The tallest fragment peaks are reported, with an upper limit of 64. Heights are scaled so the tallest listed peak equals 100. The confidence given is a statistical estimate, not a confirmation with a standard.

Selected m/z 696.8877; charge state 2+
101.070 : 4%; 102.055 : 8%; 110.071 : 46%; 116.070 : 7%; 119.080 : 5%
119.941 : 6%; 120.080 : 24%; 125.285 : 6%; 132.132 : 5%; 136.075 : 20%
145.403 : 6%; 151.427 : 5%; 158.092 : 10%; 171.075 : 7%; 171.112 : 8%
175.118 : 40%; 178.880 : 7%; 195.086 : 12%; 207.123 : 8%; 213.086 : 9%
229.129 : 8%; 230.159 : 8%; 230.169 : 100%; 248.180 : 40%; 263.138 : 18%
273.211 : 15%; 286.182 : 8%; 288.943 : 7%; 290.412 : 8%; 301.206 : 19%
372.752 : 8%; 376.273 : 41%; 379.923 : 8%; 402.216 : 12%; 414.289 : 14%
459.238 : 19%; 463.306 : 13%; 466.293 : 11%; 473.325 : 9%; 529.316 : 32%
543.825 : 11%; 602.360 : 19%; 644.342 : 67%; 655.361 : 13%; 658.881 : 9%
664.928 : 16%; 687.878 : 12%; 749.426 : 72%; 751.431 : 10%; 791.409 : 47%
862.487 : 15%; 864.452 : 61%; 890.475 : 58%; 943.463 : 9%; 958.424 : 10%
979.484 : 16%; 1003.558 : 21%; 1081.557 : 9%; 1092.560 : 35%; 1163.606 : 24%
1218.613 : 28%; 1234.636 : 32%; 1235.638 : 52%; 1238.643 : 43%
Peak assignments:
- 175.118: y1 +R
- 602.360: y6
- 749.426: y7 +F
- 864.452: y8 +D
- 979.484: y9 +D
- 1092.560: y10 +L
- 301.206: b1 +(+229.16)-A
- 414.289: b2 +L
- 529.316: b3 +D
- 644.342: b4 +D
- 791.409: b5 +F
- 890.475: b6 +V
- 1003.558: b7 +L
- 158.092: y1-NH3
- 229.129: y2-NH3
- 273.211: a1
- 862.487: a6
- 687.878: p-H2O++
- 171.112: internal-LG
- 120.080: immonium F
- 230.169: whole tag
Top hit: (+229.16)-ALDDFVLGSAR [99%]
Chemical formula: C59[13C]4H102N15[15N]O19
Calculated monoisotopic mass: 1391.7612 Da
Precursor mass error: -0.2 ppm
Intensity explained: 52%
Cleavages seen: 8 of 10
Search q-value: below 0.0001
Protein match: PRA1 family protein (A0ABI7W3J2)
Observed mass: 1391.761 Da
Order not shown by the fragments: G8-A10

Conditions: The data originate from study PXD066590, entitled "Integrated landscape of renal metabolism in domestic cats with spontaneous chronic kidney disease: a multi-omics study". Sample: Felis catus. Sample details: material: kidney cortex. Cleavage enzyme: trypsin. The instrument in this experiment was Orbitrap Fusion Lumos.